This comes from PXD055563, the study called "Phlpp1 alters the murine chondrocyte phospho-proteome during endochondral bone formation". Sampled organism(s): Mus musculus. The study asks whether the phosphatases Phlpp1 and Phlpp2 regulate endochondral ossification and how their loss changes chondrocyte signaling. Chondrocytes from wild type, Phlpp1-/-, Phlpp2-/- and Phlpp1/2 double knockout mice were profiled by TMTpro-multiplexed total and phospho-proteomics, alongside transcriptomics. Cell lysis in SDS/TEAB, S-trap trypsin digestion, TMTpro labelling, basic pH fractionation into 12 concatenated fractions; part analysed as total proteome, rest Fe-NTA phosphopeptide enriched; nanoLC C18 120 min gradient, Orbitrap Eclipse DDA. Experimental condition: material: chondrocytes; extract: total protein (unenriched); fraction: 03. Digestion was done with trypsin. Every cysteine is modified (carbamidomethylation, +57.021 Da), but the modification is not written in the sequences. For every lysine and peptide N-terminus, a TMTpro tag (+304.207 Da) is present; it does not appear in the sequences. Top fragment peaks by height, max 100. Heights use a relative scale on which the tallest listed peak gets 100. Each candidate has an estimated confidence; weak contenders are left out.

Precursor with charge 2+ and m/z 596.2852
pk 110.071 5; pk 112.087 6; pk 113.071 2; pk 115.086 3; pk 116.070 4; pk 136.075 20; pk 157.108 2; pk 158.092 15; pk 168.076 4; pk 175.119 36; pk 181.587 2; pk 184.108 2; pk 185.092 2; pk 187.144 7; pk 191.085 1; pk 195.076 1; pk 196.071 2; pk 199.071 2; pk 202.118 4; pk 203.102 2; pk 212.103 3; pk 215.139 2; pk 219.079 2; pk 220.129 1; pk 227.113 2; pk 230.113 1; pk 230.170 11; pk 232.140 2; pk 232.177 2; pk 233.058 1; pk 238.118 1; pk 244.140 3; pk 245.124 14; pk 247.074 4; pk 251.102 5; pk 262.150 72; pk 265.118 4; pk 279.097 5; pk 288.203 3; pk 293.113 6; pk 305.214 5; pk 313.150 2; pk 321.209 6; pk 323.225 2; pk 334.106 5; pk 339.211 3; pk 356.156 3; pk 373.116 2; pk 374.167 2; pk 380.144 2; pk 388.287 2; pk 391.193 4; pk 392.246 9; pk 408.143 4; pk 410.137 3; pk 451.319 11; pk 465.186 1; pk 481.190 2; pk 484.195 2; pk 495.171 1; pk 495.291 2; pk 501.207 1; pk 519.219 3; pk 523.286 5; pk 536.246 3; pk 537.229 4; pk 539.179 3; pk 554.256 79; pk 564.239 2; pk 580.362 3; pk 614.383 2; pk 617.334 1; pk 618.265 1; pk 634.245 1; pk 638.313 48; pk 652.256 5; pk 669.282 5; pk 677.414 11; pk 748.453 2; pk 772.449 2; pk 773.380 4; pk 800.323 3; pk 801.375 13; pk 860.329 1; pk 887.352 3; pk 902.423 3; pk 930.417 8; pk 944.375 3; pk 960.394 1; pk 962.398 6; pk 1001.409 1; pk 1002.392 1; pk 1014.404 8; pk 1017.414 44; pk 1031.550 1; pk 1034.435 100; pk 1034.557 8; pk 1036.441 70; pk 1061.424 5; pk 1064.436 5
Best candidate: SMDYESR
Assignment confidence: 99%
Alternatives: none close
PTMs: only the fixed ones; Elemental formula: C43[13C]7H79N11[15N]2O18S; Error: -0.3 ppm; Intensity explained: 51%; Bonds covered: 6 of 6; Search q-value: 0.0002
Labelled peaks: y1 (175.12); y2 (262.15); y3 (391.19); y4 (554.26); y5 (669.28); y6 (800.32); b1 (392.25); b2 (523.29); b3 (638.31); b4 (801.38); b5 (930.42); y1-H2O (157.11); y1-NH3 (158.09); y2-H2O (244.14); y2-NH3 (245.12); y3-NH3 (374.17); y4-H2O (536.25); y4-NH3 (537.23); y5-NH3 (652.26); a2 (495.29); a4 (773.38); a5 (902.42); internal-MD-CO (219.08); internal-MD (247.07); internal-DY-CO (251.10); internal-YE-CO (265.12); internal-DY (279.10); internal-YE (293.11); internal-YES (380.14); internal-DYE (408.14); internal-MDY (410.14); internal-DYES (495.17); internal-MDYE (539.18); imm R-NH3 (112.09); imm Y (136.08); whole tag (305.21)